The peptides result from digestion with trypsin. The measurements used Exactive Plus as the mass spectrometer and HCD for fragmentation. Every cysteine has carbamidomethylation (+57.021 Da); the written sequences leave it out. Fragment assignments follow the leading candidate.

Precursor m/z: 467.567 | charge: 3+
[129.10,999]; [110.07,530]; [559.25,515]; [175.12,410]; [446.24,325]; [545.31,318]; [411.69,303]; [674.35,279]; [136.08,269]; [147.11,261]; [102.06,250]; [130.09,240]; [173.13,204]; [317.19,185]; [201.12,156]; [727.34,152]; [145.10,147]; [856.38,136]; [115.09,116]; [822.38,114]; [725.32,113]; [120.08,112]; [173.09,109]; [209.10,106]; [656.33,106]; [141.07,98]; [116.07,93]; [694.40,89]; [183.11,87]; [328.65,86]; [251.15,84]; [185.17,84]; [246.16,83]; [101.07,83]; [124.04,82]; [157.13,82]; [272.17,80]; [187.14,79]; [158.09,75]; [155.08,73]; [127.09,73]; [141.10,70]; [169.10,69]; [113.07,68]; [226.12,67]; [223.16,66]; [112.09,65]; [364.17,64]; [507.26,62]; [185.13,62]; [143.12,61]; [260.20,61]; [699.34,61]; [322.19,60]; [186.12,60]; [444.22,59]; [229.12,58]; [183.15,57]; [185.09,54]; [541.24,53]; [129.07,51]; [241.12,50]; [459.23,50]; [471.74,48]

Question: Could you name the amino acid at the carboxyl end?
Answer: Residue: arginine (R).

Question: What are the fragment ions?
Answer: 175.12 y1, 246.16 y2, 317.19 y3, 446.24 y4, 545.31 y5, 674.35 y6, 158.09 b3++, 444.22 b4, 559.25 b5, 328.65 b6++, 727.34 b7, 364.17 b7++, 856.38 b8, 541.24 b5-H2O, 699.34 a7, 102.06 imm(E), 112.09 imm(R-NH3)

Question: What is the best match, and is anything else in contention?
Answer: GRTEDPAEVEAAR, good

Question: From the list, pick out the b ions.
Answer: b3, b4, b5, b6, b7 and b8.